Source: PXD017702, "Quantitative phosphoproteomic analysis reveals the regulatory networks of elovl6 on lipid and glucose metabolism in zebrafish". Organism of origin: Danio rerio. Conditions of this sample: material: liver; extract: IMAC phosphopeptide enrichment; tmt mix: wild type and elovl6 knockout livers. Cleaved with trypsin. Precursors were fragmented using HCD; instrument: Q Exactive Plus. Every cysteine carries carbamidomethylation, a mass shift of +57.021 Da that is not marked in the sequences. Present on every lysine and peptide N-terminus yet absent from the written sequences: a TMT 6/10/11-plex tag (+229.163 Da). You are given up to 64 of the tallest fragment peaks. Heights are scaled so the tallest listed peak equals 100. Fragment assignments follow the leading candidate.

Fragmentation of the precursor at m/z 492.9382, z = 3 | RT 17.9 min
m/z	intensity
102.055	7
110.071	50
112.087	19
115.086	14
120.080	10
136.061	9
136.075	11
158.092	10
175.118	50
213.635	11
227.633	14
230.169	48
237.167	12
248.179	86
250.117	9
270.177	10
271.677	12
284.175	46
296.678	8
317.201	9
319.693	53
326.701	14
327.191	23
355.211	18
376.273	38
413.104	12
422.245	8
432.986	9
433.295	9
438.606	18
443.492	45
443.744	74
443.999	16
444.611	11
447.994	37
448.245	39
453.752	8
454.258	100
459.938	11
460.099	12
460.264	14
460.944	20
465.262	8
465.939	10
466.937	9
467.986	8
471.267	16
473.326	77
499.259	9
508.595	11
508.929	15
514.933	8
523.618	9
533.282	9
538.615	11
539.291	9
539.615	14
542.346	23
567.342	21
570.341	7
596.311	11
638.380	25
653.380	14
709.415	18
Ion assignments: {"376.273": "y1 +K", "473.326": "y2 +P", "237.167": "y2^2", "317.201": "b1 +S", "454.258": "b2 +H", "227.633": "b2^2", "567.342": "b3 +L", "284.175": "b3^2", "638.380": "b4 +A", "319.693": "b4^2", "709.415": "b5 +A", "355.211": "b5^2", "542.346": "y3-H3PO4", "271.677": "y3-H3PO4^2", "453.752": "b7-H3PO4^2", "110.071": "H immonium", "230.169": "whole tag"}
Assignment: SHLAAQS(+79.97)PK
How sure: confident
PTMs: phosphorylation on S7
Elemental formula: C56[13C]8H108N15[15N]2O20P
Monoisotopic mass: 1475.7903 Da
Mass error: +1.7 ppm
Intensity explained: 42%
Bonds covered: 7 of 8
Measured neutral mass: 1475.793 Da
Stretches of unproven order: Q6-S7